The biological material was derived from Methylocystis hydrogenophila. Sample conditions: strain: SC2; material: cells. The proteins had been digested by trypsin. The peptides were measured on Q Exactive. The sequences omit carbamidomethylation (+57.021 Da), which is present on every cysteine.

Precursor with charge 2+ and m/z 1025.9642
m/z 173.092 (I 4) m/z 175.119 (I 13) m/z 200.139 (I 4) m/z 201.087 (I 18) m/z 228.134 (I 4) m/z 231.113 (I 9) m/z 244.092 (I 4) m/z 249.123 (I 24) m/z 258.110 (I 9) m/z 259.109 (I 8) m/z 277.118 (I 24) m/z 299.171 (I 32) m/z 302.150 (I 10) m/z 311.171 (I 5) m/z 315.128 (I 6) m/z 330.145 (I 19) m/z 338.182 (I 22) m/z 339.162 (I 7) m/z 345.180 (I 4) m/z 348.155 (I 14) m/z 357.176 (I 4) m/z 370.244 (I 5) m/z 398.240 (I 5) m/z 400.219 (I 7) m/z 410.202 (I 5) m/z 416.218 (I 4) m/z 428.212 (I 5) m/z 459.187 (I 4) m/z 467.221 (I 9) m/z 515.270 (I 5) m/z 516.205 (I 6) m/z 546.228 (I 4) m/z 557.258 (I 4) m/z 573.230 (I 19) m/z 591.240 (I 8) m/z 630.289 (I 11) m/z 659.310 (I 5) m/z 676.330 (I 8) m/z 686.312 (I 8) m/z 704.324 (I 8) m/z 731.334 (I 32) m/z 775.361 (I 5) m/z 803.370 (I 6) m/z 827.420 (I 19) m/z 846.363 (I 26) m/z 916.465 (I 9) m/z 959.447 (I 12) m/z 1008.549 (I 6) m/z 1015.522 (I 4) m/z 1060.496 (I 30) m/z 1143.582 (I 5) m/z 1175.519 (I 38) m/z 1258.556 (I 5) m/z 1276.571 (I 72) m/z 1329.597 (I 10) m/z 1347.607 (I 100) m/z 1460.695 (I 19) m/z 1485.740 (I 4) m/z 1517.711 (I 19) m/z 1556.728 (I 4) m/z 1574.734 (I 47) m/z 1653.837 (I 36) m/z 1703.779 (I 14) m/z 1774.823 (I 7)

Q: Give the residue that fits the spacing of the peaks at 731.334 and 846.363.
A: Gap: 115.029 | Match: aspartate (D) | Residue mass: 115.027

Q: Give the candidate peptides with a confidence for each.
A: EFAEGGLATDTLDTYEYR
Confidence in the match: near certain, 99%

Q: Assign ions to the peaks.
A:
internal AT	173.092
y1	175.119
internal AE	201.087
internal GGL	228.134
internal EGG	244.092
a2	249.123
internal AEG	258.110
b2-H2O	259.109
b2	277.118
internal GGLA	299.171
internal AEGG	315.128
b3-H2O	330.145
y2	338.182
b3	348.155
internal EGGL	357.176
b4-H2O	459.187
y3	467.221
b5-H2O	516.205
b6-H2O	573.230
b6	591.240
y4	630.289
a7	676.330
b7-H2O	686.312
b7	704.324
y5	731.334
b8	775.361
y6	846.363
y7	959.447
y8	1060.496
y9	1175.519
y10-H2O	1258.556
y10	1276.571
y11-H2O	1329.597
y11	1347.607
y12	1460.695
y13	1517.711
y14-H2O	1556.728
y14	1574.734
y15	1703.779
y16	1774.823

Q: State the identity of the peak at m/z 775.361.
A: At m/z 775.361: b8, corresponding to the first 8 residues (EFAEGGLA), charge 1+.

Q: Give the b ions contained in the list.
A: b2, b3, b6, b7 and b8.

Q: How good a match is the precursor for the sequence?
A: The m/z calculates to 1025.9656, so the error is -1.4 ppm.

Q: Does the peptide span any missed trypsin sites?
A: It has none.